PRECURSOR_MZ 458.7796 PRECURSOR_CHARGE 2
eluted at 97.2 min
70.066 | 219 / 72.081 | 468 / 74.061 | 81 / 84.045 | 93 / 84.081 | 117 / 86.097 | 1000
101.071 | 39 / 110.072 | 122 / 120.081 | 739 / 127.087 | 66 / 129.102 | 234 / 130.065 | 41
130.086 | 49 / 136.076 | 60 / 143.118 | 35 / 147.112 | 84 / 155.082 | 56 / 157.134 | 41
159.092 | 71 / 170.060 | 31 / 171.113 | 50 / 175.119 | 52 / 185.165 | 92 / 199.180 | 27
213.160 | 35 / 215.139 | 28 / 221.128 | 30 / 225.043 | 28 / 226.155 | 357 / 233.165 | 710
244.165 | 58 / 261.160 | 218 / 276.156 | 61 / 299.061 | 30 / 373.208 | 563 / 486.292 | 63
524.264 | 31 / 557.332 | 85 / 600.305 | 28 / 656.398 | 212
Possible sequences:
1. FIVALPKE - 99%
Modifications: none
Chemical formula: C45H73N9O11
Intensity explained: 80%
Precursor neutral mass: 915.545 Da
Order not fixed by the main ion series: F1-I2, K7-E8
Marked peaks: 276.156 is y(2)+; 373.208 is y(3)+; 486.292 is y(4)+; 557.332 is y(5)+; 656.398 is y(6)+; 261.160 is b(2)+; 233.165 is a(2)+; 143.118 is int VA-CO; 171.113 is int VA; 185.165 is int IV-CO; 213.160 is int IV; 226.155 is int PK; 70.066 is imm P; 72.081 is imm V; 84.045 is imm E-H2O; 84.081 is imm K-NH3; 86.097 is imm L/I; 120.081 is imm F

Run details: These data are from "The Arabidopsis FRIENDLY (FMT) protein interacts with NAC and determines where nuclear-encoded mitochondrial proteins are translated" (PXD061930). organism=Arabidopsis thaliana. Recorded for this sample: material: seedlings; time: 8 days growth, 6 h biotin labelling; medium: liquid medium; extract: streptavidin-purified biotinylated proteins, on-bead trypsin digest. Peptides were generated by digestion with trypsin. Instrument | Q Exactive Plus.